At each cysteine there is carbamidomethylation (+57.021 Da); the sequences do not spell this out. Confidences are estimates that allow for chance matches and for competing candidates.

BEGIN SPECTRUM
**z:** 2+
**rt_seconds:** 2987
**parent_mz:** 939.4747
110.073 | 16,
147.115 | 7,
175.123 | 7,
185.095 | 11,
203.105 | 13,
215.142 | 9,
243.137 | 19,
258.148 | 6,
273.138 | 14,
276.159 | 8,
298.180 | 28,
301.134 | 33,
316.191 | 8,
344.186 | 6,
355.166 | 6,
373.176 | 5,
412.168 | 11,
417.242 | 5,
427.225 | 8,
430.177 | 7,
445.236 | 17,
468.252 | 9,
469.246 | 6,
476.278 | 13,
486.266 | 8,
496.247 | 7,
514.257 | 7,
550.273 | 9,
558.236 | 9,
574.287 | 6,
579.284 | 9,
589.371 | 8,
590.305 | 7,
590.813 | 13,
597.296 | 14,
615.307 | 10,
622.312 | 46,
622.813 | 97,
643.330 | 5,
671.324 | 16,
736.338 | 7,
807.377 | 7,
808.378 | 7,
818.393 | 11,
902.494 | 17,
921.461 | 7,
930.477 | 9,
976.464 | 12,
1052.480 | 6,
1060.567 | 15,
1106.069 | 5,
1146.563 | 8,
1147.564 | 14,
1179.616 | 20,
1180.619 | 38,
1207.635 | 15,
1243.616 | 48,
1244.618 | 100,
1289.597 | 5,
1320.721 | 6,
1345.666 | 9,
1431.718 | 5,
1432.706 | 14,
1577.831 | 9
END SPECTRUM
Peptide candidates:
* HYEQLFGTPTDISIEK (confidence 90%)
Elemental formula: C85H128N20O28
Precursor error: +7.5 ppm
Intensity explained: 28%
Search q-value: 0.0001
Protein: 2-succinyl-5-enolpyruvyl-6-hydroxy-3-cyclohexene-1-carboxylate synthase (menD, A0A1D2LSD9)
Residues: 503-518
Protein's organism: Brochothrix thermosphacta
Neutral mass: 1876.935 Da
Order taken from the database: H1-Y2, G7-T8, P9-D11, S13-I14
Peak labels: Imm-H 110.073, y1 147.115, y2-H2O 258.148, a2 273.138, y2 276.159, b2 301.134, b3-H2O 412.168, int(PTDI) 427.225, b3 430.177, y4 476.278, int(PTDIS) 514.257, b4 558.236, a5 643.330, b5 671.324, b6 818.393, y8 902.494, prec-H2O++ 930.477, b8 976.464, y10 1060.567, y11 1207.635, b11 1289.597, y12 1320.721, y14 1577.831
Probable second peptide in the scan: TTLESTPPELAADIM[Oxidation]DR (2+), giving b2 203.105, b3 316.191, b4 445.236, y4 550.273, y6 736.338, y7 807.377, y10 1146.563, y11 1243.616

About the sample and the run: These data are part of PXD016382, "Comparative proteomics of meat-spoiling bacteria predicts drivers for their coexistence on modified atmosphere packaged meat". The sample: material: bacterial cells; medium: meat simulation medium; time: exponential growth phase. The proteins were cleaved with trypsin. The peptide ions were fragmented by HCD; the mass spectrometer was Q Exactive HF-X.